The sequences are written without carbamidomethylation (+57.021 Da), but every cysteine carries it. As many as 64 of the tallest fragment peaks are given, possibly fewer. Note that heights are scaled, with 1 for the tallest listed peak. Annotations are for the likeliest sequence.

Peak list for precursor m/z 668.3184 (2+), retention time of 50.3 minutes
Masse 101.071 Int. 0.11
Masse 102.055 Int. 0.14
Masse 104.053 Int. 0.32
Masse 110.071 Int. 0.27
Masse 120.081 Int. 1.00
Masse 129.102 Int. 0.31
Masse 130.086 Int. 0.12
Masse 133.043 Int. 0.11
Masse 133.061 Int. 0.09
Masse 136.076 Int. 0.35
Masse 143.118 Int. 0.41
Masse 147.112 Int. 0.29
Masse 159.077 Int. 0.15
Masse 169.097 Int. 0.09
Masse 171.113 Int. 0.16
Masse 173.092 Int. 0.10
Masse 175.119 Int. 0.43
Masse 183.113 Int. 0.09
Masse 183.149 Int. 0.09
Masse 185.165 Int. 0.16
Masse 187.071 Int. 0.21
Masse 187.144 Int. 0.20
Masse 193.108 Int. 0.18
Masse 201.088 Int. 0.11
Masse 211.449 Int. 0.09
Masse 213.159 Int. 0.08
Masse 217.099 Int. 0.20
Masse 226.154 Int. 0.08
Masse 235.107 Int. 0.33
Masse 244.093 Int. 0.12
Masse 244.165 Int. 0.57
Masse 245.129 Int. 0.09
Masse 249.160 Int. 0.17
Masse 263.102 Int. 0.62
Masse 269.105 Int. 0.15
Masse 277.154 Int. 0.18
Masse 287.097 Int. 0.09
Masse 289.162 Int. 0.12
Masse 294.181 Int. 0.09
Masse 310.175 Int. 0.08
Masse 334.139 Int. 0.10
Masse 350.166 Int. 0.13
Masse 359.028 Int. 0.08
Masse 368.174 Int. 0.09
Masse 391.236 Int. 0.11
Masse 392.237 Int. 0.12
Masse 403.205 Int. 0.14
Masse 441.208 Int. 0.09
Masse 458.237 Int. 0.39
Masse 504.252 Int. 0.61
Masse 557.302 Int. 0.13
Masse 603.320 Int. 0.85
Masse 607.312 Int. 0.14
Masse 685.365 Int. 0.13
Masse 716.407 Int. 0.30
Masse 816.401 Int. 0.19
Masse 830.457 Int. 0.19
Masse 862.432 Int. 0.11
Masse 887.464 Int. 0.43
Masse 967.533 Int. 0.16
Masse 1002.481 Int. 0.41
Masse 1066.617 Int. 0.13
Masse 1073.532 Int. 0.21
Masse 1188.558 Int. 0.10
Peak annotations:
175.119: y1 +R
289.162: y3 +GG
403.205: y4 +N
504.252: y5 +T
603.320: y6 +V
716.407: y7 +I
887.464: y9 +GN
1073.532: y11 +AD
1188.558: y12 +D
263.102: b2 +FD
334.139: b3 +A
235.107: a2
159.077: int DA-CO
185.165: int IV-CO
187.071: int DA
213.159: int IV
244.093: int ADG
287.097: int DGN
120.081: immonium F
Match: FDADGNIVTNGGR
Confidence in the match: very strong
Other contenders: none
Mods: none; Formula: C55H86N18O21; Monoisotopic mass: 1334.6215 Da; Error: +0.6 ppm; Share of listed intensity explained: 44%; Measured neutral mass: 1334.622 Da; Stretches of unproven order: G5-N6

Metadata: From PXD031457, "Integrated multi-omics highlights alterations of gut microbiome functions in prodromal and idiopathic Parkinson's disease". Conditions of this sample: organism: human gut metagenome; material: feces. Peptides were produced with trypsin as the protease. Spectra from Q Exactive HF.